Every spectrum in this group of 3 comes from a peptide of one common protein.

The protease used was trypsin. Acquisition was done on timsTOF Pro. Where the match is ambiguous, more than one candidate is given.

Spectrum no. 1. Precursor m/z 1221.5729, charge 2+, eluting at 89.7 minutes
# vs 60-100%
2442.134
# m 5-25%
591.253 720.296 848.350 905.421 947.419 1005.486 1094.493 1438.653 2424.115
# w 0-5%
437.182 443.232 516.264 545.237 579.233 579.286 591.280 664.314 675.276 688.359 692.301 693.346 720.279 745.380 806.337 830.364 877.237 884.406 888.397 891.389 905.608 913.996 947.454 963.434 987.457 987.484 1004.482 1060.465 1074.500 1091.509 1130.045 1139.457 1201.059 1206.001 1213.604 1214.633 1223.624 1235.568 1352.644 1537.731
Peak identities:
m/z 437.18: y3
m/z 591.25: y5
m/z 720.30: y6
m/z 848.35: y7
m/z 947.42: y8
m/z 1094.49: y9
m/z 1438.65: y13
m/z 1537.73: y14
m/z 579.23: b5
m/z 692.30: b6
m/z 806.34: b7
m/z 905.42: b8
m/z 1004.48: b9
m/z 1091.51: b10
m/z 1235.57: b12
m/z 675.28: b6-17
m/z 888.40: b8-17
m/z 987.46: b9-17
m/z 1074.50: b10-17
m/z 664.31: a6
m/z 2442.13: precursor
Likeliest peptide: ANMFDINVVSGSIFVQEPGM[+15.9949]DR
Chance of being right: 99%
Also possible: none

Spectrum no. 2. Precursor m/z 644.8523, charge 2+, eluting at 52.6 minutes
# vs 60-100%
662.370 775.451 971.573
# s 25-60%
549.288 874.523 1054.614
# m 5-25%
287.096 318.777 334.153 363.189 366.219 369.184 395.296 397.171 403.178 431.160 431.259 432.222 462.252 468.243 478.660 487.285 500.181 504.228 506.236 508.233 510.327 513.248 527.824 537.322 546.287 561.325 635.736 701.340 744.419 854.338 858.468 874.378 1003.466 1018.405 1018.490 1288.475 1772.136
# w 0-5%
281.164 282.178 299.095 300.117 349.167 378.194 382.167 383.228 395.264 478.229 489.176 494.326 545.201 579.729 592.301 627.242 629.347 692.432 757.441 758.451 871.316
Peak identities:
m/z 363.19: y3
m/z 462.25: y4
m/z 549.29: y5
m/z 662.37: y6
m/z 775.45: y7
m/z 874.52: y8
m/z 971.57: y9
m/z 757.44: y7-18
m/z 1054.61: y10-18
m/z 300.12: b3-18
m/z 397.17: b4-18
m/z 403.18: int SVTD
m/z 510.33: int PVLLS
Likeliest peptide: ESTPVLLSVTDK
Chance of being right: 99%
Also possible: none

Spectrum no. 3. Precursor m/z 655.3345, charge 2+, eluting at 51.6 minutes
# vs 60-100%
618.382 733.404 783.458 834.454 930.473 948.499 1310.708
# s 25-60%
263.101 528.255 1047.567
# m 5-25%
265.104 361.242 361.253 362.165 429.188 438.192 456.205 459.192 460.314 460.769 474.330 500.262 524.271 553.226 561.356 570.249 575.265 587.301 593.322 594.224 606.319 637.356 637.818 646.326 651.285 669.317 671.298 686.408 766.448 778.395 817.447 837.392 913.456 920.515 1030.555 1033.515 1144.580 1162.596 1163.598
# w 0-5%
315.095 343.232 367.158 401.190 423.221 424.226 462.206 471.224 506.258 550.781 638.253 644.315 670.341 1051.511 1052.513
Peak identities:
m/z 361.24: y3
m/z 460.31: y4
m/z 561.36: y5
m/z 618.38: y6
m/z 733.40: y7
m/z 834.45: y8
m/z 948.50: y9
m/z 1047.57: y10
m/z 1162.60: y11
m/z 263.10: b2
m/z 362.17: b3
m/z 343.23: y3-18
m/z 930.47: y9-18
m/z 1030.56: y10-17
m/z 1144.58: y11-18
m/z 459.19: b4-17
m/z 646.33: precursor-18(2+)
Likeliest peptide: FDVNTDGTVTLK
Chance of being right: 99%
Also possible: none

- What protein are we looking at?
  Cadherin-1 (LOC113106334, A0A6P6PS88, Carassius auratus).

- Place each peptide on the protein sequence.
  FDVNTDGTVTLK (76-87), ANMFDINVVSGSIFVQEPGMDR (322-343), ESTPVLLSVTDK (615-626).

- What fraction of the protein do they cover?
  46 of 887 residues (5%).